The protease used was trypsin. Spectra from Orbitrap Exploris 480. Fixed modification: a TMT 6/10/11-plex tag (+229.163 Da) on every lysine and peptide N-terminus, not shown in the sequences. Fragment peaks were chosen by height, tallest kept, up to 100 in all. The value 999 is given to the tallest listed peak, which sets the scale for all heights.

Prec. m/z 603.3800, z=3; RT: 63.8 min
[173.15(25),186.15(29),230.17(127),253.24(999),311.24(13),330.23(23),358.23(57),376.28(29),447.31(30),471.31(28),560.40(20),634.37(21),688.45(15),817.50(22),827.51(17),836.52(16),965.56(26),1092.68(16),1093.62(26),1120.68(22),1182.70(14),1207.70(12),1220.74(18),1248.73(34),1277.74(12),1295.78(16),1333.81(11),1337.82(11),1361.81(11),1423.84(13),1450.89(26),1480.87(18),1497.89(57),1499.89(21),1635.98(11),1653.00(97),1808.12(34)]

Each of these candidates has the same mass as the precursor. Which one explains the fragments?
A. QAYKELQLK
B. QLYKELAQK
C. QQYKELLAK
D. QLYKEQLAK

Option D.

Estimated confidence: 0.99
Peak annotations: [(230.17, "intact tag"), (358.23, "b1"), (1808.12, "parent"), (1248.73, "b6"), (447.31, "y2"), (376.28, "y1"), (471.31, "b2"), (1450.89, "y8"), (330.23, "a1"), (1120.68, "b5"), (817.50, "y5"), (634.37, "b3"), (560.40, "y3"), (1220.74, "a6"), (1092.68, "a5"), (688.45, "y4"), (1337.82, "y7"), (1333.81, "a7"), (1361.81, "b7")]